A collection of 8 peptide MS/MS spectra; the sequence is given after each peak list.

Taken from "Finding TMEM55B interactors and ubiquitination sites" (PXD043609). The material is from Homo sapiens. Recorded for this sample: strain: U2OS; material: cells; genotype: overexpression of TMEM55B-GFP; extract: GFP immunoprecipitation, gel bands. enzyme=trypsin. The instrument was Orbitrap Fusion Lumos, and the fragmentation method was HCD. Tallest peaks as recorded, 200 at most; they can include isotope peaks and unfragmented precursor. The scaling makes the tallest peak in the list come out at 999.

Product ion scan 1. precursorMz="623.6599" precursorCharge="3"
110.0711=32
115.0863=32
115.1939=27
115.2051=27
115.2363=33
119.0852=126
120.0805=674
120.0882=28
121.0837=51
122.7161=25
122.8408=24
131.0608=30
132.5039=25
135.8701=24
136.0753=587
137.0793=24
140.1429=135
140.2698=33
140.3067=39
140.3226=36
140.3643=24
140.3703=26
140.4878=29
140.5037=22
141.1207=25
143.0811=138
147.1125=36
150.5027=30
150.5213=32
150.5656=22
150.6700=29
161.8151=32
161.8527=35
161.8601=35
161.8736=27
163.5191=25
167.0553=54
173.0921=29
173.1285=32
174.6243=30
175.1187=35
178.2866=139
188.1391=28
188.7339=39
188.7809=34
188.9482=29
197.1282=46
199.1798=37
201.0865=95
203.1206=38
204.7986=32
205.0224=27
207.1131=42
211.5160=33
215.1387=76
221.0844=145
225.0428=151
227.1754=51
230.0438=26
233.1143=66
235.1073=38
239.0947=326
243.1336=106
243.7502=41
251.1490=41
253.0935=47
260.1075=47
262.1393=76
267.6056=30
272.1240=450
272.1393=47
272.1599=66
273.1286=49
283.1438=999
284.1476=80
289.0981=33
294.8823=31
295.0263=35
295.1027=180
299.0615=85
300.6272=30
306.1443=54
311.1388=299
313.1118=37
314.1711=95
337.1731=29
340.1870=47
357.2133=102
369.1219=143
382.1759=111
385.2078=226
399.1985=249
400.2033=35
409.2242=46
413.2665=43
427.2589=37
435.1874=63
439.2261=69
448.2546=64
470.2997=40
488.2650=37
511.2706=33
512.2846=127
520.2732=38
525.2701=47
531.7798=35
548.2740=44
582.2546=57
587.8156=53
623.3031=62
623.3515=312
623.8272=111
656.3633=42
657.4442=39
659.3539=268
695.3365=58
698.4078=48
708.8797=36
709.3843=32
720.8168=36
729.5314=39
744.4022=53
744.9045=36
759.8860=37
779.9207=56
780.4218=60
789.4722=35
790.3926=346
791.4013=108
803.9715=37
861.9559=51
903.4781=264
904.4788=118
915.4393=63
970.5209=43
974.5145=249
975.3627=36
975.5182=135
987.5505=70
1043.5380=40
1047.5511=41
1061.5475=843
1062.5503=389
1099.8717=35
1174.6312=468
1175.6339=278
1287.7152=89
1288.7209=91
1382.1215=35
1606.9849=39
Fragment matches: y1 +K (147.1125) | y2 +D (262.1393) | y3 +H (399.1985) | y4 +L (512.2846) | y5 +F (659.3539) | y6 +M (790.3926) | y7 +L (903.4781) | y8 +A (974.5145) | y9 +S (1061.5475) | y10 +I (1174.6312) | y10++ (587.8156) | y11 +I (1287.7152) | y12++ +E (708.8797) | y13++ +A (744.4022) | y14++ +A (779.9207) | b2 +FY (311.1388) | b3 +A (382.1759) | b5 +AE (582.2546) | b6 +I (695.3365) | y9-H2O (1043.5380) | a2 (283.1438) | internal AA-CO (115.0863) | internal AA (143.0811) | internal AE-CO (173.0921) | internal II-CO (199.1798) | internal AE (201.0865) | internal YA-CO (207.1131) | internal EI-CO (215.1387) | internal II (227.1754) | internal YA (235.1073) | internal EI (243.1336) | internal LH (251.1490) | internal HD (253.0935) | internal AAE (272.1240) | internal ISA (272.1599) | internal YAA (306.1443) | internal AEI (314.1711) | internal AAEI (385.2078) | internal AEII (427.2589) | internal YAAE (435.1874) | imm H (110.0711) | imm F (120.0805) | imm Y (136.0753) | imm F iso1 (121.0837) | imm Y iso1 (137.0793) | internal AAE iso1 (273.1286) | a2 iso1 (284.1476) | y3 iso1 (400.2033) | y12++ iso1 (709.3843) | y13++ iso1 (744.9045) | y14++ iso1 (780.4218) | y6 iso1 (791.4013) | y7 iso1 (904.4788) | y8 iso1 (975.5182) | y9 iso1 (1062.5503) | y10 iso1 (1175.6339) | y11 iso1 (1288.7209)
Possible sequences:
1. FYAAEIISALMFLHDK - 99%
Modified residues: none | Monoisotopic mass: 1867.9542 Da | Error: +1.9 ppm | Neutral mass: 1867.958 Da

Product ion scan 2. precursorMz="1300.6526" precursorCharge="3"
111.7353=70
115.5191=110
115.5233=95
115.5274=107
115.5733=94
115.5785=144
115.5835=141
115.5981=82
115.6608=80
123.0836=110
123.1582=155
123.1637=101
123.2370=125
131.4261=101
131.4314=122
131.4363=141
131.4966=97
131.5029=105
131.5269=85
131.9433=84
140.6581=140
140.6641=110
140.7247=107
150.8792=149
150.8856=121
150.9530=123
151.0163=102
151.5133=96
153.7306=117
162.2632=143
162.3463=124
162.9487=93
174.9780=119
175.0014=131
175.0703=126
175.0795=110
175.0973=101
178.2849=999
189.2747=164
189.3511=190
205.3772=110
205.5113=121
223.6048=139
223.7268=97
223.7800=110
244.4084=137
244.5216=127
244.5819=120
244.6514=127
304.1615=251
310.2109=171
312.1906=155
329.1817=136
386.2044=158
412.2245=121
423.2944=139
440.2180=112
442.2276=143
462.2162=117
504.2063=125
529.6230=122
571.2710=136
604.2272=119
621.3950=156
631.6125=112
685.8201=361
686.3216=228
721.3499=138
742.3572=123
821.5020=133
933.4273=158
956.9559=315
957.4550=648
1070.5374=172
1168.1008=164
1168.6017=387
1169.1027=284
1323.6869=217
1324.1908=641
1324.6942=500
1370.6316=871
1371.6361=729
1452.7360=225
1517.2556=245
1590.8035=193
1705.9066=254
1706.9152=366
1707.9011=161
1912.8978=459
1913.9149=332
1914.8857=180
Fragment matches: y2 +ER (304.1615) | y7 (933.4273) | y11 (1370.6316) | y11++ (685.8201) | y12++ +L (742.3572) | y17 (1912.8978) | y17++ (956.9559) | y21++ (1168.1008) | y24++ +PTL (1323.6869) | b4 (386.2044) | b7 +AYT (721.3499) | b5-NH3 (440.2180) | internal LPV (310.2109) | internal PTL (312.1906) | internal SLQ (329.1817) | internal LPVL (423.2944) | internal PTLPVL (621.3950) | y11++ iso1 (686.3216) | y17++ iso1 (957.4550) | y21++ iso1 (1168.6017) | y21++ iso2 (1169.1027) | y24++ iso1 (1324.1908) | y24++ iso2 (1324.6942) | y11 iso1 (1371.6361) | y17 iso1 (1913.9149)
Possible sequences:
1. GSLQAYTFEEQPTLPVLLPTSSGLPPGWEEKQDER - 90%
Modified residues: none | Monoisotopic mass: 3898.9265 Da | Error: +2.4 ppm | Neutral mass: 3898.936 Da

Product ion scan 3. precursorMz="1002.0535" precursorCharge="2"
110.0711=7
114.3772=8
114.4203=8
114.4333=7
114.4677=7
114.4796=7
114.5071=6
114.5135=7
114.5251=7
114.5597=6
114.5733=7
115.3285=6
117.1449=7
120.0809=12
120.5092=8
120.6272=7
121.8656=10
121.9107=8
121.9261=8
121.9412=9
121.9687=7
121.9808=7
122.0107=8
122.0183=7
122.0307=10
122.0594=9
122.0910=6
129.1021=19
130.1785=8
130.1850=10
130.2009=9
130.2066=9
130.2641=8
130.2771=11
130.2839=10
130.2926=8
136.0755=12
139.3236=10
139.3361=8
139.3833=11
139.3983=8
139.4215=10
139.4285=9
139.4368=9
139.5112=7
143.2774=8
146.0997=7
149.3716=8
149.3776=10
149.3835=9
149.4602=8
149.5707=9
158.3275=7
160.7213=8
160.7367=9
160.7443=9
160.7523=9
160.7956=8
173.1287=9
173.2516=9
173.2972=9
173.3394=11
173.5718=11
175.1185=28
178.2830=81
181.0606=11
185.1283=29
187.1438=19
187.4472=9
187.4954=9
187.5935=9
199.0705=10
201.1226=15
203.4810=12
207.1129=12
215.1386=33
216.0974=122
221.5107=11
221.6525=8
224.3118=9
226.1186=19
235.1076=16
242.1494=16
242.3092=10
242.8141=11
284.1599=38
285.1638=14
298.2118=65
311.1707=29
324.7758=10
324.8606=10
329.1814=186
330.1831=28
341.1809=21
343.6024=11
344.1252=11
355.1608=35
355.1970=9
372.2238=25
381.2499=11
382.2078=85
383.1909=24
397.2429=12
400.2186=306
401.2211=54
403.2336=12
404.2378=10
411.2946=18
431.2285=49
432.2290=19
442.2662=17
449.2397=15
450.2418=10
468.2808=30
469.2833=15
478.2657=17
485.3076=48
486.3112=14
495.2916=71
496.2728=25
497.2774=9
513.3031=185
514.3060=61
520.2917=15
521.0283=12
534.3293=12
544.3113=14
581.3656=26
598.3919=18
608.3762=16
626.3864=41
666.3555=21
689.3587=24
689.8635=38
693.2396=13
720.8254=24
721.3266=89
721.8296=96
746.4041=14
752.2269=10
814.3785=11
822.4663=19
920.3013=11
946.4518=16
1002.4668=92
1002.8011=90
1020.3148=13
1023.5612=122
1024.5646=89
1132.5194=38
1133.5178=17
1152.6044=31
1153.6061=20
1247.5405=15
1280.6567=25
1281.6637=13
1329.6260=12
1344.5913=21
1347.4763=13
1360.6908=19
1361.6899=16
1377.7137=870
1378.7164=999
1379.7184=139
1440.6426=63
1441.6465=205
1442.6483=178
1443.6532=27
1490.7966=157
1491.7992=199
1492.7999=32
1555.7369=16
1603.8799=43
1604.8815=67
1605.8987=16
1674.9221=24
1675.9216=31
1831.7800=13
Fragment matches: y1 +R (175.1185) | y6 (666.3555) | y9 +PFL (1023.5612) | y10 +E (1152.6044) | y11 +Q (1280.6567) | y12 +P (1377.7137) | y12++ (689.3587) | y13 +I (1490.7966) | y14 +I (1603.8799) | y15 +A (1674.9221) | b2 +SQ (216.0974) | b3 +L (329.1814) | b4 +A (400.2186) | b5 +I (513.3031) | b6 +I (626.3864) | y12-NH3 (1360.6908) | b2-NH3 (199.0705) | b3-H2O (311.1707) | b4-H2O (382.2078) | b4-NH3 (383.1909) | b5-H2O (495.2916) | b5-NH3 (496.2728) | b6-H2O (608.3762) | a4 (372.2238) | a5 (485.3076) | a6 (598.3919) | internal TV-CO (173.1287) | internal LA (185.1283) | internal TV (201.1226) | internal FS-CO (207.1129) | internal PQ (226.1186) | internal FS (235.1076) | internal QL (242.1494) | internal LAI (298.2118) | internal PQE (355.1608) | internal LAII (411.2946) | imm F (120.0809) | b3 iso1 (330.1831) | b4 iso1 (401.2211) | a5 iso1 (486.3112) | b5-NH3 iso1 (497.2774) | b5 iso1 (514.3060) | y12++ iso1 (689.8635) | y9 iso1 (1024.5646) | y10 iso1 (1153.6061) | y11 iso1 (1281.6637) | y12-NH3 iso1 (1361.6899) | y12 iso1 (1378.7164) | y12 iso2 (1379.7184) | y13 iso1 (1491.7992) | y13 iso2 (1492.7999) | y14 iso1 (1604.8815) | y15 iso1 (1675.9216)
Possible sequences:
1. SQLAIIPQEPFLFSGTVR - 99%
Modified residues: none | Monoisotopic mass: 2002.0888 Da | Error: +1.8 ppm | Neutral mass: 2002.092 Da

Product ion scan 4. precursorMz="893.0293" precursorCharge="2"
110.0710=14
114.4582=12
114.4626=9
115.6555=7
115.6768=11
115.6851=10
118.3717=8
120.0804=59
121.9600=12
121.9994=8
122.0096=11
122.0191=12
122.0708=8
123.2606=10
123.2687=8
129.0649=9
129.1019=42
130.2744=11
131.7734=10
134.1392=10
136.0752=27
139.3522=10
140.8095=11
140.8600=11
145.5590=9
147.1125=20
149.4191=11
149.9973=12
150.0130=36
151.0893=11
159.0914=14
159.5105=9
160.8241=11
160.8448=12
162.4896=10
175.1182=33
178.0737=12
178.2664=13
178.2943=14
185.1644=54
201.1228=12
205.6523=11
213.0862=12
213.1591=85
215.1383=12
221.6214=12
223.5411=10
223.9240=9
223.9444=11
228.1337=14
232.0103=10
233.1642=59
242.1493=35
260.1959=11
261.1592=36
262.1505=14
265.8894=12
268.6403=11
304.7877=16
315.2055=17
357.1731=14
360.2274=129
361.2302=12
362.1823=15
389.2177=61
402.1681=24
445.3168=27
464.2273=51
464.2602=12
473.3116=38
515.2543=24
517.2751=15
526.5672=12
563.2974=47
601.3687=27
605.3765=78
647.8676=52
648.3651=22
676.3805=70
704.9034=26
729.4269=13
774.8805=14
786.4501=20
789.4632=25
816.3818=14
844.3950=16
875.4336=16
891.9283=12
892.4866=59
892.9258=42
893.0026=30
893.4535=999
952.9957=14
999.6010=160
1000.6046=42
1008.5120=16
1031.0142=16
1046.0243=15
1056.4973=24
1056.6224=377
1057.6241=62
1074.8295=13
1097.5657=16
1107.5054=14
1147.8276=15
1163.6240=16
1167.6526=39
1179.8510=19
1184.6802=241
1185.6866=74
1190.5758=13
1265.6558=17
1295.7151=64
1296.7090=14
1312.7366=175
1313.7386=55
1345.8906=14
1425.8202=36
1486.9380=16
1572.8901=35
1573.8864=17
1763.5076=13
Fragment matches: y1 +R (175.1182) | y2 +S (262.1505) | y4 +AM (464.2273) | y5 +V (563.2974) | y6 +L (676.3805) | y7 +L (789.4632) | y9 +PL (999.6010) | y10 +G (1056.6224) | y11 +Q (1184.6802) | y12 +Q (1312.7366) | y13 +L (1425.8202) | y14 +F (1572.8901) | b2 +LV (213.1591) | b3 +F (360.2274) | b4 +L (473.3116) | b5 +Q (601.3687) | b6 +Q (729.4269) | b7 +G (786.4501) | y11-NH3 (1167.6526) | y12-NH3 (1295.7151) | y12-H2O++ (647.8676) | y13-NH3++ (704.9034) | a2 (185.1644) | a4 (445.3168) | internal FL-CO (233.1642) | internal LQ (242.1493) | internal FL (261.1592) | internal FLQ (389.2177) | internal FLQQ (517.2751) | imm F (120.0804) | b3 iso1 (361.2302) | y12-H2O++ iso1 (648.3651) | y9 iso1 (1000.6046) | y10 iso1 (1057.6241) | y11 iso1 (1185.6866) | y12-NH3 iso1 (1296.7090) | y12 iso1 (1313.7386) | y14 iso1 (1573.8864)
Possible sequences:
1. LVFLQQGPLLLVAMSR - 99%
Modified residues: none | Monoisotopic mass: 1784.0382 Da | Error: +3.2 ppm | Neutral mass: 1784.044 Da

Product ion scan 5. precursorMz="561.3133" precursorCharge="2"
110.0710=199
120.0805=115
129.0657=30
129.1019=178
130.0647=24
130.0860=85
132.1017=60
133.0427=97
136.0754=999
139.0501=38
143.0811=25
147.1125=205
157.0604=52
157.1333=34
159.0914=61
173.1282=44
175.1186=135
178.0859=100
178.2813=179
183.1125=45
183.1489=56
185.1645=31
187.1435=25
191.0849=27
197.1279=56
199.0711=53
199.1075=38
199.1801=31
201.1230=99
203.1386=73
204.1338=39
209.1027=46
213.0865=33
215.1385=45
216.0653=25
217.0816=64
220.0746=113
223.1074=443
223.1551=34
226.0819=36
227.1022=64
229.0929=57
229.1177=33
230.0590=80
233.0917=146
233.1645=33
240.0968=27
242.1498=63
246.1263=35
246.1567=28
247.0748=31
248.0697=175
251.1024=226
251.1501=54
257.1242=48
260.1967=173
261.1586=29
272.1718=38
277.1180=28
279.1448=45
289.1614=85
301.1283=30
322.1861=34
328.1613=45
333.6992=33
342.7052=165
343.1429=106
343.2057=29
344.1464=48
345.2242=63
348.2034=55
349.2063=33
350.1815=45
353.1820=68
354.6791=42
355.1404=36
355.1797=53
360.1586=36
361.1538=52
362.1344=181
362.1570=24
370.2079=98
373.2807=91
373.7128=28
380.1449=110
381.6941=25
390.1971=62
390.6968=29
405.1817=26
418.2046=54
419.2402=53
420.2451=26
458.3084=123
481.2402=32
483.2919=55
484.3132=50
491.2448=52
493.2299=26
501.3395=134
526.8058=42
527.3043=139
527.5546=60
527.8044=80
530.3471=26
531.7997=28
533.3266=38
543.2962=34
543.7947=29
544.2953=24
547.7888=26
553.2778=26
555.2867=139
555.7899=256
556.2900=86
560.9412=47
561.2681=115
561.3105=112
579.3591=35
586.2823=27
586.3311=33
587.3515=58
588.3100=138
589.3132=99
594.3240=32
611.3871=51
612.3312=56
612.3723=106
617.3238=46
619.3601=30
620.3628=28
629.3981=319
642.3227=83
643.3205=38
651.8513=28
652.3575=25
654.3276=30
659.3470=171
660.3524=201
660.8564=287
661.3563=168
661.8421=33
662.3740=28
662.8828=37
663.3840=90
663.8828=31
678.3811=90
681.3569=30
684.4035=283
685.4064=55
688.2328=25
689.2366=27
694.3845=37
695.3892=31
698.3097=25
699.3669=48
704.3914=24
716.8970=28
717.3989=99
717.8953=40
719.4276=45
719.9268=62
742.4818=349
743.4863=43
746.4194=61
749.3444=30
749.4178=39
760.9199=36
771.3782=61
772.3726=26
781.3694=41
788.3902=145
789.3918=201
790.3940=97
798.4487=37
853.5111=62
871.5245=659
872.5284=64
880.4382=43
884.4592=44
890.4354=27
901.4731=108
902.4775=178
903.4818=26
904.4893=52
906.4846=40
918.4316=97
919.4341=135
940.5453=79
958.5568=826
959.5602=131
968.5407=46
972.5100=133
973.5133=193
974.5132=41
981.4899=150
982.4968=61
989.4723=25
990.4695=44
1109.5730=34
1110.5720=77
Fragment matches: y1 +K (147.1125) | y2 +L (260.1967) | y3 +L (373.2807) | y4 +Q (501.3395) | y5 +Q (629.3981) | y6 +I (742.4818) | y7 +E (871.5245) | y8 +S (958.5568) | b2 +YS (251.1024) | b3 +E (380.1449) | b4 +I (493.2299) | b6 +QQ (749.3444) | y1-H2O (129.1019) | y1-NH3 (130.0860) | y4-NH3 (484.3132) | y5-NH3 (612.3723) | y7-H2O (853.5111) | y8-H2O (940.5453) | b2-H2O (233.0917) | b3-H2O (362.1344) | a2 (223.1074) | precursor++ (561.3105) | internal SE-H2O (199.0711) | internal SE (217.0816) | internal IQ (242.1498) | internal QQ (257.1242) | internal IQQ (370.2079) | internal IQQL (483.2919) | imm Y (136.0754) | y6 iso1 (743.4863) | y7 iso1 (872.5284) | y8 iso1 (959.5602)
Possible sequences:
1. YSEIQQLLK - 99%
Modified residues: none | Monoisotopic mass: 1120.6128 Da | Error: -0.7 ppm | Neutral mass: 1120.612 Da

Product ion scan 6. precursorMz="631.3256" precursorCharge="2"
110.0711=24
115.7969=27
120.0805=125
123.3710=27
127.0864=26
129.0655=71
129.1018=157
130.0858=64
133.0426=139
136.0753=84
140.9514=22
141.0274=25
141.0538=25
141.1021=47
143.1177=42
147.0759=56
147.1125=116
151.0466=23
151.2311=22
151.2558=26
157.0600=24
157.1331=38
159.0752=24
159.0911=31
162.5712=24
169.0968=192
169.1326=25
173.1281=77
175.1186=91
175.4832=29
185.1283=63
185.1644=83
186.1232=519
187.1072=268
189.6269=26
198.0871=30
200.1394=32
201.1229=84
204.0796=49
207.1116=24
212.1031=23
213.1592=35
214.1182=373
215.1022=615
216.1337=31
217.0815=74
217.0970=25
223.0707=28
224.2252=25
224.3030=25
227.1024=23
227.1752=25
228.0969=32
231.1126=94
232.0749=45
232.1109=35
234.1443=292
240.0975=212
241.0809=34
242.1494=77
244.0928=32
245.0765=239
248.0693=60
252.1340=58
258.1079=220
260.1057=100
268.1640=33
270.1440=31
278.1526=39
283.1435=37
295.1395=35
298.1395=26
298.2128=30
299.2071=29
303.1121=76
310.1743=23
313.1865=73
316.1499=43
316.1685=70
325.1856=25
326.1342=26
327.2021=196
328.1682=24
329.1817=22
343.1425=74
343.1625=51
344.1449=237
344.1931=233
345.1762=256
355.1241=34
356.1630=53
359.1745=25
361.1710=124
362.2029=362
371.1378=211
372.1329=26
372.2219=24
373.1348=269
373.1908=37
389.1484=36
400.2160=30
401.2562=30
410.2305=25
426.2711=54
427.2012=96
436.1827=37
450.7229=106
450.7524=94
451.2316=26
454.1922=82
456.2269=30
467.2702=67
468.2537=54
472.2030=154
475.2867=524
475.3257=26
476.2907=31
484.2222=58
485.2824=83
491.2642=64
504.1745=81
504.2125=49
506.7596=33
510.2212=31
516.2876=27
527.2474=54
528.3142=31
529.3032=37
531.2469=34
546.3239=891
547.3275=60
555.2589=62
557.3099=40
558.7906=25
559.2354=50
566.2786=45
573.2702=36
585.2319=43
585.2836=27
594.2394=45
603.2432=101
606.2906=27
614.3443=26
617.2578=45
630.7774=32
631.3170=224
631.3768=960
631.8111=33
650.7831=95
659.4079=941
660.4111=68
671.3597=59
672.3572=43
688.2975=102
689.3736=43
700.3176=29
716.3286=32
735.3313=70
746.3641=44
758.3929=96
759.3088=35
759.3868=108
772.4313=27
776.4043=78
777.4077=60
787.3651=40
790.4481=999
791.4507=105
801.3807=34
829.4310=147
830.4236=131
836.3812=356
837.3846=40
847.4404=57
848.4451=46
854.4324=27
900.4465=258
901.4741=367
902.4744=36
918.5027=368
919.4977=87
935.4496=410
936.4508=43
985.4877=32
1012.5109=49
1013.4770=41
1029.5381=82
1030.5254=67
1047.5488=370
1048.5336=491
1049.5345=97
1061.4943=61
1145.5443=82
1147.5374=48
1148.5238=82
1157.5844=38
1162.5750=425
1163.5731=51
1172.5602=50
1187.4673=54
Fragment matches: y1 +K (147.1125) | y2 +M (278.1526) | y4 +NV (491.2642) | y5 +D (606.2906) | y6 +E (735.3313) | y7 +T (836.3812) | y8 +V (935.4496) | y9 +L (1048.5336) | b2 +NV (214.1182) | b3 +L (327.2021) | b4 +V (426.2711) | y1-H2O (129.1018) | y1-NH3 (130.0858) | y5-NH3++ (295.1395) | y9-H2O (1030.5254) | b3-NH3 (310.1743) | a2 (186.1232) | a3 (299.2071) | y7 iso1 (837.3846) | y8 iso1 (936.4508) | y9 iso1 (1049.5345)
Possible sequences:
1. NVLVTEDNVMK - 99%
Modified residues: none | Monoisotopic mass: 1260.6384 Da | Error: -1.4 ppm | Neutral mass: 1260.637 Da

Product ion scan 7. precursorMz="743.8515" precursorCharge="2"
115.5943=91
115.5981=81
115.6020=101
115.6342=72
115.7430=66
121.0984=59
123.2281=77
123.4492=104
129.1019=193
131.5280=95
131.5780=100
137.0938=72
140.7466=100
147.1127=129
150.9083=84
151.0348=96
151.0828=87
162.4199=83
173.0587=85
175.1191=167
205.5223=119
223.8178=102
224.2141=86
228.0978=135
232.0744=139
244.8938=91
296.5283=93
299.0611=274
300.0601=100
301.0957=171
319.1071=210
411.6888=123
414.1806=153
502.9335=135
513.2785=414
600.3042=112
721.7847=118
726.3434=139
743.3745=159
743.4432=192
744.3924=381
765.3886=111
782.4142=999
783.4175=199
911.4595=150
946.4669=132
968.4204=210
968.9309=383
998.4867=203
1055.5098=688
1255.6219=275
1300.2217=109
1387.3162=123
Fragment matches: y1 +R (175.1191) | y5 (513.2785) | y8 +PTA (782.4142) | y9 +E (911.4595) | y10 +S (998.4867) | y11 +G (1055.5098) | y13 +SL (1255.6219) | b2 +AC[Carbamidomethyl] (232.0744) | b3 +S (319.1071) | y8-NH3 (765.3886) | b3-H2O (301.0957) | b4-H2O (414.1806) | y8 iso1 (783.4175)
Possible sequences:
1. AC[Carbamidomethyl]SLGSEPTAPGPSR - 99%
Modified residues: carbamidomethylation on C2 | Monoisotopic mass: 1485.6882 Da | Error: +0.2 ppm | Neutral mass: 1485.688 Da

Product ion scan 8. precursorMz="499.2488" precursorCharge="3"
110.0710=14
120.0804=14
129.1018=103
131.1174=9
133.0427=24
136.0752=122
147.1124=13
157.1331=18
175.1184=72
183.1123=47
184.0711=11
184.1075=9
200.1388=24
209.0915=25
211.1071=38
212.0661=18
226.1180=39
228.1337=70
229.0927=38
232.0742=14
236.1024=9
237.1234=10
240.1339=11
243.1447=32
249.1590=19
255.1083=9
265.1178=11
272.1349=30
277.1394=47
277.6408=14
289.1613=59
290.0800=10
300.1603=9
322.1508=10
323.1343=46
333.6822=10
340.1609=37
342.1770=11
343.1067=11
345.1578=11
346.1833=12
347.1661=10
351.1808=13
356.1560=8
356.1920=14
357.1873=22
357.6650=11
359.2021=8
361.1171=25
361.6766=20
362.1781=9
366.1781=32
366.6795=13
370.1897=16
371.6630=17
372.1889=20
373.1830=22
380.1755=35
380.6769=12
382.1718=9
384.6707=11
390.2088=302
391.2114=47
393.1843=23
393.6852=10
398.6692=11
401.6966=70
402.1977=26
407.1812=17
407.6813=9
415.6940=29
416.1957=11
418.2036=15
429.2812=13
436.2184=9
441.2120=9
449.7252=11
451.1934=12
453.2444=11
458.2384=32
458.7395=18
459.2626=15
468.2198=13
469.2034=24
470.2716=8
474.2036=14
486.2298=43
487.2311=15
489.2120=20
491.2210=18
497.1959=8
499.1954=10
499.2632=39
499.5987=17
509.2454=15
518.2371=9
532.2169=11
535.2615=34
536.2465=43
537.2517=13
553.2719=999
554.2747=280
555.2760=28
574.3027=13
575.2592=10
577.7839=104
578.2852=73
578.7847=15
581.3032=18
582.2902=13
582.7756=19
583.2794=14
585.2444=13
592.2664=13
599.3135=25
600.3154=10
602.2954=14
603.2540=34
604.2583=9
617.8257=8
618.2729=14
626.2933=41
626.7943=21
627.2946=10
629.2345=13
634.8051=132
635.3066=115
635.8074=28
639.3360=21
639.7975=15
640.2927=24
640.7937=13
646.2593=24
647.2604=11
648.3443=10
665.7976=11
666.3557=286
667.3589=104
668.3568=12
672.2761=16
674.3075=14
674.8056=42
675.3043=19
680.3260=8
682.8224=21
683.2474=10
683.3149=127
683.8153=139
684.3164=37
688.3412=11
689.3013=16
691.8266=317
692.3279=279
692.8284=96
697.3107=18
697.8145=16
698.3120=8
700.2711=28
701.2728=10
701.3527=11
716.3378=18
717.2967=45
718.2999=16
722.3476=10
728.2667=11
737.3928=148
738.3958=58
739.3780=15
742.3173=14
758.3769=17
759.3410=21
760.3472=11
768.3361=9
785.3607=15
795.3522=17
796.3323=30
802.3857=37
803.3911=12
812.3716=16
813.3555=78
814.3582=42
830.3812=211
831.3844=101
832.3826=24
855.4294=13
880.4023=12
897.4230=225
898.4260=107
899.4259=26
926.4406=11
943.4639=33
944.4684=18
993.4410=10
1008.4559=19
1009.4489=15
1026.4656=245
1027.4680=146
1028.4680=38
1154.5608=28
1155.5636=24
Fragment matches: y1 +R (175.1184) | y2 +N (289.1613) | y3 +T (390.2088) | y4 +Y (553.2719) | y4++ (277.1394) | y5 +I (666.3557) | y5++ (333.6822) | y6 +A (737.3928) | y7 +C[Carbamidomethyl] (897.4230) | y8 +E (1026.4656) | y9 +K (1154.5608) | y9++ (577.7839) | y10++ +N (634.8051) | y11++ +N (691.8266) | b2 +IN (228.1337) | b3 +N (342.1770) | b4 +K (470.2716) | b5 +E (599.3135) | b5++ (300.1603) | b6 +C[Carbamidomethyl] (759.3410) | b6++ (380.1755) | b7 +A (830.3812) | b7++ (415.6940) | b8 +I (943.4639) | y2-NH3 (272.1349) | y3-NH3 (373.1830) | y4-H2O (535.2615) | y4-NH3 (536.2465) | y5-H2O (648.3443) | y7-NH3 (880.4023) | y8-H2O (1008.4559) | y10-NH3++ (626.2933) | y11-H2O++ (682.8224) | y11-NH3++ (683.3149) | b2-NH3 (211.1071) | b4-NH3 (453.2444) | b5-H2O (581.3032) | b5-NH3 (582.2902) | b6-NH3 (742.3173) | b6-NH3++ (371.6630) | b7-H2O (812.3716) | b7-NH3 (813.3555) | b7-NH3++ (407.1812) | b8-NH3 (926.4406) | a2 (200.1388) | a7 (802.3857) | internal NN (229.0927) | internal C[Carbamidomethyl]A (232.0742) | internal YT-CO (237.1234) | internal NK (243.1447) | internal YT (265.1178) | internal EC[Carbamidomethyl] (290.0800) | internal EC[Carbamidomethyl]A-H2O (343.1067) | internal C[Carbamidomethyl]AI (345.1578) | internal NNK (357.1873) | internal EC[Carbamidomethyl]A (361.1171) | internal NKE (372.1889) | internal EC[Carbamidomethyl]AI (474.2036) | internal NNKE (486.2298) | internal KEC[Carbamidomethyl]A (489.2120) | internal NKEC[Carbamidomethyl] (532.2169) | imm C(cam) (133.0427) | imm Y (136.0752) | y4++ iso1 (277.6408) | b6++ iso1 (380.6769) | y3 iso1 (391.2114) | b7-NH3++ iso1 (407.6813) | b7++ iso1 (416.1957) | internal NNKE iso1 (487.2311) | y4-NH3 iso1 (537.2517) | y4 iso1 (554.2747) | y4 iso2 (555.2760) | y9++ iso1 (578.2852) | y9++ iso2 (578.7847) | b5 iso1 (600.3154) | y10-NH3++ iso1 (626.7943) | y10-NH3++ iso2 (627.2946) | y10++ iso1 (635.3066) | y10++ iso2 (635.8074) | y5 iso1 (667.3589) | y5 iso2 (668.3568) | y11-NH3++ iso1 (683.8153) | y11-NH3++ iso2 (684.3164) | y11++ iso1 (692.3279) | y11++ iso2 (692.8284) | y6 iso1 (738.3958) | b6 iso1 (760.3472) | a7 iso1 (803.3911) | b7-NH3 iso1 (814.3582) | b7 iso1 (831.3844) | b7 iso2 (832.3826) | y7 iso1 (898.4260) | y7 iso2 (899.4259) | b8 iso1 (944.4684) | y8 iso1 (1027.4680) | y8 iso2 (1028.4680) | y9 iso1 (1155.5636)
Possible sequences:
1. INNKEC[Carbamidomethyl]AIYTNR - 99%
Modified residues: carbamidomethylation on C6 | Monoisotopic mass: 1494.7249 Da | Error: -0.2 ppm | Neutral mass: 1494.725 Da